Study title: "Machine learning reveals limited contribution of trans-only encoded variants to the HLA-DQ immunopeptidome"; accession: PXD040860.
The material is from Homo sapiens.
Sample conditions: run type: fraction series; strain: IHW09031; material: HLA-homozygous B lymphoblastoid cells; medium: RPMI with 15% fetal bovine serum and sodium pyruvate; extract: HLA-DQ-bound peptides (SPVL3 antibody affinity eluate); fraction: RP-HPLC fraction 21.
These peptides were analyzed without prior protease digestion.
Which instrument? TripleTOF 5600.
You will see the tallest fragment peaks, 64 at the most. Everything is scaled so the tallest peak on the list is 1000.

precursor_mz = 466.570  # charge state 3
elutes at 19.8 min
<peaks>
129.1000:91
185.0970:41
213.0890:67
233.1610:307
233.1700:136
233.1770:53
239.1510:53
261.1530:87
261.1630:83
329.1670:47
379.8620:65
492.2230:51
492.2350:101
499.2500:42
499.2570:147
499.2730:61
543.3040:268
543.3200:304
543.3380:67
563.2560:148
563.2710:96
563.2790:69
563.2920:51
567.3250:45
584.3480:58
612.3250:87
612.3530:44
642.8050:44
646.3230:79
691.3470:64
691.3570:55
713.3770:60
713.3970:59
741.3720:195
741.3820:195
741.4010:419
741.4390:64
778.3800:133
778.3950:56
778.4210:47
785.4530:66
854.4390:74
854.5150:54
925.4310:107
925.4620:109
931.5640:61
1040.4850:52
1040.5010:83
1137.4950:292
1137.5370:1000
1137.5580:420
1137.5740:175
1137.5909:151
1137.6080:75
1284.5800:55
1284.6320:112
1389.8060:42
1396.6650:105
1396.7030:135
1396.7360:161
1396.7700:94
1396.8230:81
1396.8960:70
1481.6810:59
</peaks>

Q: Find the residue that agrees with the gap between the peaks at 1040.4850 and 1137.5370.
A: The residue matching the gap of 97.0520 is proline (P), residue mass 97.0528.

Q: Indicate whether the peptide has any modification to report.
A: Modifications to report: none.

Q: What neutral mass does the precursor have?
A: (m/z − 1.00728) × 3 = 1396.688 Da.

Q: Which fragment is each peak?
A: 492.2230: y4 | 563.2560: y5 | 691.3570: y6 | 778.3950: y7 | 925.4620: y8 | 1040.4850: y9 | 1137.5370: y10 | 1284.5800: y11 | 642.8050: y11^2 | 261.1630: b2 | 233.1610: a2 | 646.3230: PDFSKA internal

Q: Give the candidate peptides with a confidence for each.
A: IFPDFSKAGMER - firm

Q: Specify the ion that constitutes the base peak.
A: Ion y10 is the peak at m/z 1137.5370: the last 10 residues (PDFSKAGMER), charge 1+.